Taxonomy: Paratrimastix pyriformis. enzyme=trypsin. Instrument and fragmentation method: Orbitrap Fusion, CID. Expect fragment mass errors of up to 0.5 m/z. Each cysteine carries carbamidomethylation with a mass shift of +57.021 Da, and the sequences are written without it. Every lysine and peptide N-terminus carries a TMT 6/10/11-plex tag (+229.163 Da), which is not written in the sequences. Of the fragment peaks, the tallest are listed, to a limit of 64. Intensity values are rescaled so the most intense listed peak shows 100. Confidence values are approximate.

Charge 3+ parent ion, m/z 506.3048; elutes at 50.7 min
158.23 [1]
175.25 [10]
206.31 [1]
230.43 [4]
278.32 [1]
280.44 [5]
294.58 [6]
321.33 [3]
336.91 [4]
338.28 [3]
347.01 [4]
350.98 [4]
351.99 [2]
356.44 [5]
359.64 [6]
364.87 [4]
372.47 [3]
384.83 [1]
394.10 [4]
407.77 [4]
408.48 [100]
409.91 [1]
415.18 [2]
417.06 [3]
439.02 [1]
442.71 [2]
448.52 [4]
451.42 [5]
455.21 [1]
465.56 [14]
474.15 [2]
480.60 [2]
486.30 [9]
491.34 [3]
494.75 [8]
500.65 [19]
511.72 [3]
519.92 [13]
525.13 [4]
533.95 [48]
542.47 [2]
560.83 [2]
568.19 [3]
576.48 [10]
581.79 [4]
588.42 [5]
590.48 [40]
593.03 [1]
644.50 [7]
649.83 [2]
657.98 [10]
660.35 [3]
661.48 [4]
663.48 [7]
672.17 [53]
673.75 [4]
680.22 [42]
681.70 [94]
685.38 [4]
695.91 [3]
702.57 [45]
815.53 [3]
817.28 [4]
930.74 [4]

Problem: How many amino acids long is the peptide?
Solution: 8 residues.

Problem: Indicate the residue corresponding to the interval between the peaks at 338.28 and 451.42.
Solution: Measured gap 113.14 versus residue mass 113.08: a match to leucine or isoleucine (L/I).

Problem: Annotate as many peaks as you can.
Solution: 175.25 = y1 | 338.28 = y2 | 408.48 = b3²⁺ | 451.42 = y3 | 465.56 = b4²⁺ | 500.65 = prec-H2O³⁺ | 533.95 = b5²⁺ | 588.42 = y4 | 590.48 = b6²⁺ | 672.17 = b7²⁺ | 702.57 = y5 | 815.53 = b3 | 930.74 = y7

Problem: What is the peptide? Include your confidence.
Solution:
  KLDNHLYR - 99%

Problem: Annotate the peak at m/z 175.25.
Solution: m/z 175.25 = y1; the last residue (R), charge 1+.

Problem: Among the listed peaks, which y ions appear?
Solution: y1, y2, y3, y4, y5 and y7.

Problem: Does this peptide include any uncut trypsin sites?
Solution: 1 missed, following K1.

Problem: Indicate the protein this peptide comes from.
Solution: Ribosomal protein L19 (PAPYR_10548, A0ABQ8U7J0), residues 2329 to 2336.